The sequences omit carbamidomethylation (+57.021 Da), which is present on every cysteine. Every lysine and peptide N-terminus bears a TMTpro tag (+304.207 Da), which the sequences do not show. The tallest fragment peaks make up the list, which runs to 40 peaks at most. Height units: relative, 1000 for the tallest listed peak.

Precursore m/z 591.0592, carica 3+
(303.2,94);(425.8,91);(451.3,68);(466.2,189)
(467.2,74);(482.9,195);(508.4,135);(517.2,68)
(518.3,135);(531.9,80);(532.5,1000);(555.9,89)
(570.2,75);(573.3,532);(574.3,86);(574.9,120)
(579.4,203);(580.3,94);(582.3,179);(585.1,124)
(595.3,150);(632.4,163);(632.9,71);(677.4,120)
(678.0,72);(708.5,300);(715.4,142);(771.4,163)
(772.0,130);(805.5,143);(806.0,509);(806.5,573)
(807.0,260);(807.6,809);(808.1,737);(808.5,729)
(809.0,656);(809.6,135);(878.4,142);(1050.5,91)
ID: LKNVLSGK
Match confidence: 0.99
Elemental formula: C62[13C]21H146N14[15N]6O20
Calculated mass: 1770.1549 Da
Precursor error: +0.5 ppm
Share of listed intensity explained: 32%
Bond coverage: 7 of 7
Species: Streptomyces formicae
Precursor neutral mass: 1770.156 Da
Residues the ladder does not order: none
Labelled peaks: 425.8 = b2++, 451.3 = y1, 482.9 = b3++, 508.4 = y2, 532.5 = b4++, 585.1 = parent-H2O+++, 595.3 = y3, 632.4 = b6++, 677.4 = y7++, 708.5 = y4, 807.6 = y5

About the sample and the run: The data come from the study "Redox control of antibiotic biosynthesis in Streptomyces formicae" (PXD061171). Taxon: Streptomyces formicae. Experimental condition: material: whole-cell biomass; medium: SFM agar; time: 5 days growth. Protein digestion was performed with trypsin. Acquired on Orbitrap Eclipse with CID. Low-resolution MS/MS; allow 0.5 m/z on fragment masses.